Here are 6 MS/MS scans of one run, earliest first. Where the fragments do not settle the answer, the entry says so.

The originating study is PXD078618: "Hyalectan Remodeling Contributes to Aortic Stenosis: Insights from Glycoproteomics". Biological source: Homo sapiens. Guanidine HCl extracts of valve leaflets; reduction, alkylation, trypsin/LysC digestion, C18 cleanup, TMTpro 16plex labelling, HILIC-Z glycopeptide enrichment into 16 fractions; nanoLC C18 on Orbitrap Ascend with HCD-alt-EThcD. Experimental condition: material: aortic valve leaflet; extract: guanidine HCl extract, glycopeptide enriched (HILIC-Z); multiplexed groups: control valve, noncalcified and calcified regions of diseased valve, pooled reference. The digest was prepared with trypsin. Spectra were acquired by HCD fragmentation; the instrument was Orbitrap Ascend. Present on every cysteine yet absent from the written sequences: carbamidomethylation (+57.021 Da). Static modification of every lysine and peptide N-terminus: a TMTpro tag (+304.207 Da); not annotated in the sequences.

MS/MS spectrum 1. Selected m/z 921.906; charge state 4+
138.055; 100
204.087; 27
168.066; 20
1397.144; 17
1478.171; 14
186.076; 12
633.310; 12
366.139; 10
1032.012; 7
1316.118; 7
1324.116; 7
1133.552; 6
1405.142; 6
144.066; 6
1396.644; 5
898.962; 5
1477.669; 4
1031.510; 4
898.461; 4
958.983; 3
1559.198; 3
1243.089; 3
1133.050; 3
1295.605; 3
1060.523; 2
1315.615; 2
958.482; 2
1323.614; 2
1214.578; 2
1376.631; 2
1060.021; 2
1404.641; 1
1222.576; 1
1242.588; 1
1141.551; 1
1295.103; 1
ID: no peptide assigned

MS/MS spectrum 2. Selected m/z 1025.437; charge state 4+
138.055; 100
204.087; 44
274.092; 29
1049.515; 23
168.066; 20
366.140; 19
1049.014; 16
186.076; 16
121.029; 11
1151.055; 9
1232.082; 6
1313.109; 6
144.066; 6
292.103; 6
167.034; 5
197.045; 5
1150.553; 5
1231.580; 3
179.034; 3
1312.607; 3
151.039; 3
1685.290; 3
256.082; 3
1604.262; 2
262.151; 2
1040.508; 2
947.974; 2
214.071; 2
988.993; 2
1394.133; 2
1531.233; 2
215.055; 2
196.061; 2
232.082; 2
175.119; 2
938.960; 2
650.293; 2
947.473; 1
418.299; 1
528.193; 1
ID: LQNNENN(HexNAc4Hex5NeuAc2)ISCVER, probability 0.90
Fragment ions: HexNAc fragment (138.055), HexNAc fragment (144.066), HexNAc-2H2O (168.066), y1 (175.119), HexNAc-H2O (186.076), HexNAc (204.087), NeuAc-H2O (274.092), NeuAc (292.103), HexHexNAc (366.140), b1 (418.299), Hex2HexNAc (528.193), y5 (650.293), Y0++ (947.473), Y0++ isotope (947.974), Y1++ (1049.014), Y1++ isotope (1049.515), Y2++ (1150.553), Y2++ isotope (1151.055), Y3++ (1231.580), Y3++ isotope (1232.082), Y4++ (1312.607), Y4++ isotope (1313.109)

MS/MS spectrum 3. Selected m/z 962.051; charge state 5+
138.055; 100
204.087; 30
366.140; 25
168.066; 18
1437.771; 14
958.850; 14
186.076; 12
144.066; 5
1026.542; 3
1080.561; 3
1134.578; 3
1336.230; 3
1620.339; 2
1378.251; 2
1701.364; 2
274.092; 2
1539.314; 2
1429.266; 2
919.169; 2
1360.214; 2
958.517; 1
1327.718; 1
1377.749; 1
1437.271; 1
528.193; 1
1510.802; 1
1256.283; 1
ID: not identified

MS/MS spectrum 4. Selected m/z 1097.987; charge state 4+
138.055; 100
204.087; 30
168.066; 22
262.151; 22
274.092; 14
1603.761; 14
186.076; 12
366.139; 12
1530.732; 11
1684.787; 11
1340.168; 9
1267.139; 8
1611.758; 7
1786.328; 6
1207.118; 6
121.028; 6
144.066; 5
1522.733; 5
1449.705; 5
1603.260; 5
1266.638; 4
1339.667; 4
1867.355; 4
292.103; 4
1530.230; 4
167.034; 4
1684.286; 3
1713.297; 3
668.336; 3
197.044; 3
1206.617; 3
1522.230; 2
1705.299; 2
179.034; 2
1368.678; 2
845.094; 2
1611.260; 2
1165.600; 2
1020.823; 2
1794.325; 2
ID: no peptide assigned

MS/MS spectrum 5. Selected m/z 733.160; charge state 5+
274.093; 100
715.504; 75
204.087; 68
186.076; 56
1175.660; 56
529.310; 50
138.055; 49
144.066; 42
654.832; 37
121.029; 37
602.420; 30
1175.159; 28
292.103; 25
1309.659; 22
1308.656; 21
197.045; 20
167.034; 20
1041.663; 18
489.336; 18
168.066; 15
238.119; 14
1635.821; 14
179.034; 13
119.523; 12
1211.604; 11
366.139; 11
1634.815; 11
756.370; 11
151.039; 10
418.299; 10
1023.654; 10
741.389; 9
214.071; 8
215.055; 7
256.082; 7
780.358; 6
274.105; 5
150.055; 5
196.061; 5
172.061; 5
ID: LAILPASAPPATSNPDPAVSR plus O-linked sugar of composition HexNAc2Hex2NeuAc2 (+1312.455 Da), site not determined, probability 0.90
Fragment ions: HexNAc fragment (138.055), HexNAc fragment (144.066), HexNAc-2H2O (168.066), HexNAc-H2O (186.076), HexNAc (204.087), NeuAc-H2O (274.093), NeuAc (292.103), HexHexNAc (366.139), b1 (418.299), b2 (489.336), y5 (529.310), b3 (602.420), y13++ (654.832), b4 (715.504), y7 (741.389), b8-H2O (1023.654), b8 (1041.663), Y0++ (1175.159), Y0++ isotope (1175.660), y12 (1211.604), y13 (1308.656), y13 isotope (1309.659), y17 (1634.815), y17 isotope (1635.821)

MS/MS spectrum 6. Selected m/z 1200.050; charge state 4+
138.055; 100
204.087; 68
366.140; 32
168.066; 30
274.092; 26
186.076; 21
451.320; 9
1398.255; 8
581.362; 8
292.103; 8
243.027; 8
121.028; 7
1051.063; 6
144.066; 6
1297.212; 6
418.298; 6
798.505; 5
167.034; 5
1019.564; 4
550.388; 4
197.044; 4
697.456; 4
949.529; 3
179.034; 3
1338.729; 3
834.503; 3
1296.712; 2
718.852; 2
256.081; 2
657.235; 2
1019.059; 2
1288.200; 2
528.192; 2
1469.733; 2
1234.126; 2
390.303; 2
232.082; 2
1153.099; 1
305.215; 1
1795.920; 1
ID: IYPGVDFGGEELN(HexNAc4Hex5NeuAc2)VTFVK, probability 0.90
Fragment ions: HexNAc fragment (138.055), HexNAc fragment (144.066), HexNAc-2H2O (168.066), HexNAc-H2O (186.076), HexNAc (204.087), NeuAc-H2O (274.092), NeuAc (292.103), whole tag (305.215), HexHexNAc (366.140), a1 (390.303), b1 (418.298), y1 (451.320), Hex2HexNAc (528.192), y2 (550.388), b2 (581.362), HexHexNAcNeuAc (657.235), y3 (697.456), y4 (798.505), b5 (834.503), b6 (949.529), Y0++ (1296.712), Y0++ isotope (1297.212), Y1++ (1398.255)